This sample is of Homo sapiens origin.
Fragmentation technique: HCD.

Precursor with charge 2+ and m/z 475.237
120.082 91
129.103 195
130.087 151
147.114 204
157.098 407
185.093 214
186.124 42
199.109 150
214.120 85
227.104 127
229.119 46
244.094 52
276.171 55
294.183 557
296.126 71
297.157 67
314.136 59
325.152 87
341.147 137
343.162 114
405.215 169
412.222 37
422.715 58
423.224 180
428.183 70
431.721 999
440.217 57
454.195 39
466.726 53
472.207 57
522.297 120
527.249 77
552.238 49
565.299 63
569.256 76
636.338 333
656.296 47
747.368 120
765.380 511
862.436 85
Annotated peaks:
mz,ion
147.11,y_1
294.18,y_2
423.22,y_3
522.30,y_4
636.34,y_5
765.38,y_6
862.44,y_7
431.72,y_7(2+)
185.09,b_2
314.14,b_3
428.18,b_4
527.25,b_5
656.30,b_6
129.10,y_1-H2O
130.09,y_1-NH3
276.17,y_2-H2O
405.22,y_3-H2O
747.37,y_6-H2O
422.72,y_7-H2O(2+)
296.13,b_3-H2O
157.10,a_2
466.73,prec-NH3(2+)
186.12,internal NV-CO
199.11,internal PE-CO
214.12,internal NV
227.10,internal PE
229.12,internal VE
244.09,internal EN
325.15,internal ENV-H2O
341.15,internal PEN
343.16,internal ENV
440.22,internal PENV
472.21,internal ENVE
569.26,internal PENVE
120.08,imm. F
Leading candidate: SPENVEFK [99%]
Matched intensity: 96%
Backbone bonds with an ion: 7 of 7
Organism: Homo sapiens
Precursor neutral mass: 948.459 Da
Order taken from the database: none